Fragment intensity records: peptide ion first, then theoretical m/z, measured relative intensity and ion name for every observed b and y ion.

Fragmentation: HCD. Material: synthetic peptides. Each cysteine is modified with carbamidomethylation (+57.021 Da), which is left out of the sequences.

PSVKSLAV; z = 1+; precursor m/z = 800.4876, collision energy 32
185.092	59.0 <b2>
284.160	94.0 <b3>
412.255	82.0 <b4>
499.287	76.0 <b5>
517.334	50.0 <y5>
612.372	96.0 <b6>
616.403	20.0 <y6>
683.409	100.0 <b7>

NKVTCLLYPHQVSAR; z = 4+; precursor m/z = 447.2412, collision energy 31
175.119	8.0 <y1>
222.134	1.0 <b4^2>
233.130	2.0 <y6^3>
246.156	2.0 <y2>
302.150	3.0 <b5^2>
333.188	7.0 <y3>
342.214	12.0 <b3>
349.191	74.0 <y6^2>
397.717	100.0 <y7^2>
432.257	15.0 <y4>
443.261	10.0 <b4>
479.249	29.0 <y8^2>
482.250	2.0 <y12^3>
496.765	2.0 <b8^2>
535.791	12.0 <y9^2>
557.971	2.0 <y14^3>
560.315	38.0 <y5>
592.333	8.0 <y10^2>
603.292	27.0 <b5>
672.348	5.0 <y11^2>
697.374	17.0 <y6>
716.376	19.0 <b6>
794.427	49.0 <y7>
829.460	6.0 <b7>
957.490	8.0 <y8>
1070.574	3.0 <y9>

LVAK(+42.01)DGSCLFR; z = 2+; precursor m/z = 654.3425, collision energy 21
175.119	7.0 <y1>
213.160	29.0 <b2>
284.197	10.0 <b3>
322.187	9.0 <y2>
435.271	4.0 <y3>
454.302	17.0 <b4>
512.748	10.0 <y8^2>
548.266	100.0 <y9^2>
569.329	11.0 <b5>
595.302	5.0 <y4>
597.800	12.0 <y10^2>
626.351	5.0 <b6>
682.334	4.0 <y5>
713.383	2.0 <b7>
739.356	22.0 <y6>
854.383	49.0 <y7>
873.413	1.0 <b8>
986.498	4.0 <b9>
1024.488	20.0 <y8>
1095.525	59.0 <y9>
1133.566	4.0 <b10>
1194.594	1.0 <y10>

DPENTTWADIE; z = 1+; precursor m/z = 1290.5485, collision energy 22
456.173	2.0 <b4>
557.220	14.0 <b5>
633.288	10.0 <y5>
658.268	21.0 <b6>
734.336	8.0 <y6>
835.383	6.0 <y7>
844.347	62.0 <b7>
915.384	70.0 <b8>
949.426	4.0 <y8>
1030.411	67.0 <b9>
1143.495	100.0 <b10>
1175.521	3.0 <y10>

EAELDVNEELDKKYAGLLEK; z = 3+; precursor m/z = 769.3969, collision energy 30
147.113	8.0 <y1>
201.087	17.0 <b2>
276.155	7.0 <y2>
330.130	15.0 <b3>
389.239	9.0 <y3>
558.241	3.0 <b5>
559.345	8.0 <y5>
582.835	3.0 <y10^2>
630.382	13.0 <y6>
793.445	15.0 <y7>
825.441	48.0 <y14^2>
874.975	42.0 <y15^2>
932.489	100.0 <y16^2>
989.031	44.0 <y17^2>
1053.552	25.0 <y18^2>
1089.070	4.0 <y19^2>

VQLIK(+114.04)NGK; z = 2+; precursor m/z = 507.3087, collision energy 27
147.113	12.0 <y1>
228.134	70.0 <b2>
318.177	3.0 <y3>
341.218	20.0 <b3>
457.775	11.0 <y7^2>
560.315	24.0 <y4>
673.399	42.0 <y5>
786.483	100.0 <y6>

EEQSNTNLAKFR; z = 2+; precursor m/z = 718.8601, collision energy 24
322.187	50.0 <y2>
521.319	25.0 <y4>
589.817	100.0 <y10^2>
654.339	25.0 <y11^2>
849.494	25.0 <y7>
1050.569	50.0 <y9>

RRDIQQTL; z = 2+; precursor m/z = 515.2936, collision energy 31
132.102	34.2 <y1>
233.150	59.2 <y2>
271.164	10.5 <b4^2>
313.210	14.5 <b2>
335.193	61.9 <b5^2>
361.208	19.7 <y3>
399.222	100.0 <b6^2>
428.236	75.0 <b3>
449.746	65.8 <b7^2>
489.267	27.6 <y4>
541.320	30.3 <b4>
669.379	26.3 <b5>

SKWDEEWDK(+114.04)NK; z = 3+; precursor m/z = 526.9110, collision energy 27
147.113	11.0 <y1>
216.134	30.0 <b2>
252.150	4.0 <y3^2>
261.156	26.0 <y2>
309.664	4.0 <y4^2>
323.645	4.0 <b5^2>
388.167	9.0 <b6^2>
402.214	8.0 <b3>
402.704	26.0 <y5^2>
481.206	7.0 <b7^2>
503.294	47.0 <y3>
517.241	22.0 <b4>
531.746	2.0 <y7^2>
538.720	2.0 <b8^2>
589.260	5.0 <y8^2>
618.321	100.0 <y4>
646.283	29.0 <b5>
659.789	4.0 <b9^2>
682.299	22.0 <y9^2>
716.810	2.0 <b10^2>
775.326	59.0 <b6>
804.400	46.0 <y5>
933.442	5.0 <y6>
961.405	4.0 <b7>
1062.485	3.0 <y7>
1076.432	4.0 <b8>
1177.512	2.0 <y8>

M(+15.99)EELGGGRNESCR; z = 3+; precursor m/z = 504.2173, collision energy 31
175.119	5.0 <y1>
277.085	13.0 <b2>
406.128	12.0 <b3>
422.182	5.0 <y3>
439.698	4.0 <y7^2>
468.209	17.0 <y8^2>
496.720	100.0 <y9^2>
545.235	1.0 <b10^2>
553.262	77.0 <y10^2>
617.783	84.0 <y11^2>
665.267	4.0 <y5>
682.305	36.0 <y12^2>

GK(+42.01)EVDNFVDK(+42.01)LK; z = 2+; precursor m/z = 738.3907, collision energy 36
147.113	11.0 <y1>
228.134	100.0 <b2>
260.197	12.0 <y2>
357.177	52.0 <b3>
430.302	37.0 <y3>
456.245	1.0 <b4>
545.329	44.0 <y4>
644.398	29.0 <y5>
791.466	19.0 <y6>
905.509	23.0 <y7>
1020.536	40.0 <y8>
1119.604	28.0 <y9>
1248.647	23.0 <y10>

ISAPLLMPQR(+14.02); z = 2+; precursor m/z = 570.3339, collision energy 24
189.135	1.0 <y1>
201.123	4.0 <b2>
272.160	3.0 <b3>
369.213	2.0 <b4>
414.246	19.0 <y3>
434.757	100.0 <y7^2>
470.276	38.0 <y8^2>
482.297	3.0 <b5>
545.286	19.0 <y4>
595.381	2.0 <b6>
658.370	16.0 <y5>
726.422	1.0 <b7>
771.455	7.0 <y6>
868.507	34.0 <y7>
939.544	7.0 <y8>
1026.576	7.0 <y9>